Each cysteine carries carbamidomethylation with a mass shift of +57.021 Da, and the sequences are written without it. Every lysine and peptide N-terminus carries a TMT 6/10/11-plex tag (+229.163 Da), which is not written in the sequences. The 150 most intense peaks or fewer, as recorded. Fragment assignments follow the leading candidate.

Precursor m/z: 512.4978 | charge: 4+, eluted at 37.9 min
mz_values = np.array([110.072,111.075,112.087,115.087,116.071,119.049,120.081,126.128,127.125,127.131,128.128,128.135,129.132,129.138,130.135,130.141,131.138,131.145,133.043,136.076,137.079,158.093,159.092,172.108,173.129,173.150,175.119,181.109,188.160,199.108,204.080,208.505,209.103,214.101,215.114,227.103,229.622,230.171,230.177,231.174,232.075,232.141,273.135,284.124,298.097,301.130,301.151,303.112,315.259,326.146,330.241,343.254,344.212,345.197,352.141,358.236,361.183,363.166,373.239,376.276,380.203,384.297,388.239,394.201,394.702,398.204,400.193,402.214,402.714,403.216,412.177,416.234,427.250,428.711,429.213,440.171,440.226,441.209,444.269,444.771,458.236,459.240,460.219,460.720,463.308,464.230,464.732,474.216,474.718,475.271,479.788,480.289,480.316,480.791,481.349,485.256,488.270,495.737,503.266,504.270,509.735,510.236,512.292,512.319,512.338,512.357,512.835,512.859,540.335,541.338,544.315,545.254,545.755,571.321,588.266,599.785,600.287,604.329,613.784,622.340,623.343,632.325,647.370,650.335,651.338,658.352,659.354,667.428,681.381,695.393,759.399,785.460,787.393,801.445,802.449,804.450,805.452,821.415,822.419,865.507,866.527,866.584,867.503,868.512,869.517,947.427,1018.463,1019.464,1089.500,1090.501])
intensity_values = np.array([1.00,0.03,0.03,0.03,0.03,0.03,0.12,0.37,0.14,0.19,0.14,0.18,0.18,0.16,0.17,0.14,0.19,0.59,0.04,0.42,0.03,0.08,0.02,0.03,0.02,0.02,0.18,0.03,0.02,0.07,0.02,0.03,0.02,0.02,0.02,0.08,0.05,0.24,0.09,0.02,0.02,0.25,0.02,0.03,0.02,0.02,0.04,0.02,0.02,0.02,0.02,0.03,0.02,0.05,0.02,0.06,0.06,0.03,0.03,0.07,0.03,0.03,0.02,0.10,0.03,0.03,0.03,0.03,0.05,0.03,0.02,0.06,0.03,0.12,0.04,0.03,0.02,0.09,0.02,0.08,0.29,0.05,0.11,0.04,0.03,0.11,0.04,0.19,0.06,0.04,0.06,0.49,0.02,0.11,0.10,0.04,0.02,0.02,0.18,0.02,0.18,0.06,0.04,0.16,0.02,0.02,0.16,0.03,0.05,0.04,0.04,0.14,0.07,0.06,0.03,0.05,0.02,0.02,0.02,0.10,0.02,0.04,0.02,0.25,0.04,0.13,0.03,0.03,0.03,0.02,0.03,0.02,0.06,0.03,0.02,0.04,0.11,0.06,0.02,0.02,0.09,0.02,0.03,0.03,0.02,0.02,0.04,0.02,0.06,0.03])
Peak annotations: y1 +R = 175.119 | y2 +G = 232.141 | y3 +E = 361.183 | y4 +P = 458.236 | y4^2+ = 229.622 | y5 +L = 571.321 | y6 +S = 658.352 | y7 +Y = 821.415 | b1 +D = 345.197 | b2 +A = 416.234 | b3 +S = 503.266 | b4 +F = 650.335 | b5 +H = 787.393 | b5^2+ = 394.201 | b6 +C = 947.427 | b6^2+ = 474.216 | b7 +A = 1018.463 | b7^2+ = 509.735 | b8 +A = 1089.500 | b8^2+ = 545.254 | b9^2+ +H = 613.784 | y1-NH3 = 158.093 | y2-NH3 = 215.114 | y4-H2O = 440.226 | y4-NH3 = 441.209 | b3-H2O = 485.256 | b4-H2O = 632.325 | a2 = 388.239 | a3 = 475.271 | a4 = 622.340 | a5 = 759.399 | int. AH-CO = 181.109 | int. PE-CO = 199.108 | int. CA-CO = 204.080 | int. AH = 209.103 | int. PE = 227.103 | int. CA = 232.075 | int. HY-CO = 273.135 | int. PEG = 284.124 | int. HC = 298.097 | int. HY = 301.130 | int. CAA = 303.112 | int. HCAA = 440.171 | imm. H = 110.072 | imm. R-NH3 = 112.087 | imm. F = 120.081 | imm. C(cam) = 133.043 | imm. Y = 136.076 | intact tag = 230.171 | reporter = 126.128 | reporter = 127.125 | reporter = 127.131 | reporter = 128.128 | reporter = 128.135 | reporter = 129.132 | reporter = 129.138 | reporter = 130.135 | reporter = 130.141 | reporter = 131.138 | reporter = 131.145 | imm. H 13C = 111.075 | imm. Y 13C = 137.079 | intact tag 13C = 231.174 | b5^2+ 13C = 394.702 | y4 13C = 459.240 | b6^2+ 13C = 474.718 | b3 13C = 504.270 | b7^2+ 13C = 510.236 | b8^2+ 13C = 545.755 | a4 13C = 623.343 | b4 13C = 651.338 | y6 13C = 659.354 | y7 13C = 822.419 | b7 13C = 1019.464 | b8 13C = 1090.501
Candidate: DASFHCAAHYSLPEGR
Posterior probability: 99%
Could also be: nothing close
PTMs: only the fixed ones
Calculated monoisotopic mass: 2045.9580 Da
Error: +2.0 ppm
Matched intensity: 69%
Cleavages seen: 15 of 15
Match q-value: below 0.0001
Protein match: Basal cell adhesion molecule (BCAM, P50895)
Taxon: Homo sapiens

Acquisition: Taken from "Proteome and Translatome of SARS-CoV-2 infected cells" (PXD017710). The sample was sourced from Homo sapiens. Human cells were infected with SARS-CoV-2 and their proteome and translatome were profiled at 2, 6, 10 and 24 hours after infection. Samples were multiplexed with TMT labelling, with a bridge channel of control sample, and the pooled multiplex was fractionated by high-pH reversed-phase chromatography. The sample: run type: fraction series; material: cells; fraction: 7. Proteolysis was carried out with trypsin. The mass spectrometer used was Q Exactive HF, with HCD as the fragmentation method.